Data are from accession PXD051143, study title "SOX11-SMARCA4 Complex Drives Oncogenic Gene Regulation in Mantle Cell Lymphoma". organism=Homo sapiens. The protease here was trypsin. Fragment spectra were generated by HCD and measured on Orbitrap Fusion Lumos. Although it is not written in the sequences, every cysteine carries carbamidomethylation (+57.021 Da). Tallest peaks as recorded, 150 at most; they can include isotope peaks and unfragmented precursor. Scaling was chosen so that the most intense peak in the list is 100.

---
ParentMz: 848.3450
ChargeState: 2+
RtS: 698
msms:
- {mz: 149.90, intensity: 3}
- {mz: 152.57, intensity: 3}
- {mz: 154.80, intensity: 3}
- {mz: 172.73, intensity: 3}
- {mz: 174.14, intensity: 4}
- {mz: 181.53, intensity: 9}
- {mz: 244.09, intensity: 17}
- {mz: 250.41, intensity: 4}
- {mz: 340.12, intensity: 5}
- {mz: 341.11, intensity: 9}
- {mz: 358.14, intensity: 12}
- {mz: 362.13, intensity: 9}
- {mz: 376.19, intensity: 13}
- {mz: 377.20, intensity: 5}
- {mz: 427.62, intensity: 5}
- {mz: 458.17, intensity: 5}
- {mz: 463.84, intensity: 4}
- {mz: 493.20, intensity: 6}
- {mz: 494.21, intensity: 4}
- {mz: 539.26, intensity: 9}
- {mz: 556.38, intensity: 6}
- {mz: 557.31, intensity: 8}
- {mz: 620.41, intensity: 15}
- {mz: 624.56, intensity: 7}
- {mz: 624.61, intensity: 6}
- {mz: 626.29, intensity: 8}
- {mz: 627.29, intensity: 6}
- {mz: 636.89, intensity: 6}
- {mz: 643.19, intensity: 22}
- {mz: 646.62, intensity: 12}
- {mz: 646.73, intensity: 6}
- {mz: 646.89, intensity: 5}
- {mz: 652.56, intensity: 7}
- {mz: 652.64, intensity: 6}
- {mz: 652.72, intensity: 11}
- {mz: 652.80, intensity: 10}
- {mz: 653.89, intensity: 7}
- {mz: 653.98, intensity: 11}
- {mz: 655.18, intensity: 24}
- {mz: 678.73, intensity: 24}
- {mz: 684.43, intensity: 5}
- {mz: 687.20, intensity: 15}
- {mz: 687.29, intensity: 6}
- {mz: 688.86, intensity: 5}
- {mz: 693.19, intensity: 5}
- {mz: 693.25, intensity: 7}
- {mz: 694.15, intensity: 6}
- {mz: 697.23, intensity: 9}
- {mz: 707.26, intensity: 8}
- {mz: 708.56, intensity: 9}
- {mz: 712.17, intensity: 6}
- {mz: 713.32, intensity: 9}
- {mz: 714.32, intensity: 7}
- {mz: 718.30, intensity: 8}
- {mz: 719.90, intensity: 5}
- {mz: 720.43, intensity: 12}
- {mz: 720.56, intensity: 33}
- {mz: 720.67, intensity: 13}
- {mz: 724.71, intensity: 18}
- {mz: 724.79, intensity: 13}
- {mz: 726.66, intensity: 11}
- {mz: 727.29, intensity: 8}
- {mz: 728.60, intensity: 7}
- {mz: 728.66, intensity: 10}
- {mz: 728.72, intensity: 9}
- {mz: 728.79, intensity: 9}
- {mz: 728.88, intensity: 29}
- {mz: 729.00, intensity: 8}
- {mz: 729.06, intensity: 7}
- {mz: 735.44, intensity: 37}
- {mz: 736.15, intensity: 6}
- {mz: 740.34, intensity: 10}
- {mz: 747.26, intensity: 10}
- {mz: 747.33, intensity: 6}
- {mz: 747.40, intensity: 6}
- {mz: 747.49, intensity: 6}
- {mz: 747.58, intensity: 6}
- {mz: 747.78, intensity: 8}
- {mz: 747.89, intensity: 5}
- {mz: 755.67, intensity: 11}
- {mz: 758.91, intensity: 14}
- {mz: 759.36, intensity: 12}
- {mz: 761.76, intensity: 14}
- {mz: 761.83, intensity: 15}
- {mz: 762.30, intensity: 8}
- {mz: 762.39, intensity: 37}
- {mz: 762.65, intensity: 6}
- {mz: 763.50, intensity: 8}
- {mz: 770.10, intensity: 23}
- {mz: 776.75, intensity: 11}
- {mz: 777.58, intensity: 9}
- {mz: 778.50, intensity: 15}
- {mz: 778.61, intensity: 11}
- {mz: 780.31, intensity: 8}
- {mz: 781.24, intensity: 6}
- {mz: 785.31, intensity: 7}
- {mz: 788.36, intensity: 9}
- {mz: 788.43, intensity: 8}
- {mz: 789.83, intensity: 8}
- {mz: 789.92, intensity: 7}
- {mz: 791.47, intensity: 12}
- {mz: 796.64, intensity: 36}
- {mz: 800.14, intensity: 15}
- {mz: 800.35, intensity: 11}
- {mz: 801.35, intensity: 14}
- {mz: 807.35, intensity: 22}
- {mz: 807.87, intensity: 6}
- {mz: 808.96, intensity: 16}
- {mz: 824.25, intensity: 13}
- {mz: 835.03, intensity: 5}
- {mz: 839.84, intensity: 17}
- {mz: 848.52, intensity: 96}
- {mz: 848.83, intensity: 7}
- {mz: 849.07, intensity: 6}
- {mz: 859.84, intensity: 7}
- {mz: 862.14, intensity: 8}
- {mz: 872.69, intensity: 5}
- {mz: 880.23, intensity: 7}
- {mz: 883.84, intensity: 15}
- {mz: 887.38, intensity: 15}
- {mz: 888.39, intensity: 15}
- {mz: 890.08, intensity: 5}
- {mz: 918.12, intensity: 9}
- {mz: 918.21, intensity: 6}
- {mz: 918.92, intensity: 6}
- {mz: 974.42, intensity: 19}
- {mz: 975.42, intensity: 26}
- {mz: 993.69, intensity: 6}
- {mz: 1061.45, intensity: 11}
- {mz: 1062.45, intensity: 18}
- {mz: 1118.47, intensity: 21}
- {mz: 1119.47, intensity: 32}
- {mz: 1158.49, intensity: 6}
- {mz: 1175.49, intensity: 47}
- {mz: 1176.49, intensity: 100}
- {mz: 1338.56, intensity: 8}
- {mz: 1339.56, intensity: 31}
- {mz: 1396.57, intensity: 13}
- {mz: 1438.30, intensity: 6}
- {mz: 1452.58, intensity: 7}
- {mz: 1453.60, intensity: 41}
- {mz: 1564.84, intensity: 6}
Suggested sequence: N[+0.9840]QGGYGGSSSSSSYGSGR
Assignment confidence: 0.20
Alternatives: NQ[+0.9840]GGYGGSSSSSSYGSGR (0.15)
Precursor neutral mass: 1694.675 Da
Interpreted peaks, assuming the first: b2 at 244.09, b4-H2O at 340.12, b4-NH3 at 341.11, b4 at 358.14, y4 at 376.19, y4 M+1 at 377.20, y5 at 539.26, y6 at 626.29, y6 M+1 at 627.29, y7 at 713.32, y7 M+1 at 714.32, y8 at 800.35, y9 at 887.38, y9 M+1 at 888.39, y10 at 974.42, y11 at 1061.45, y12 at 1118.47, y13 at 1175.49, y14 at 1338.56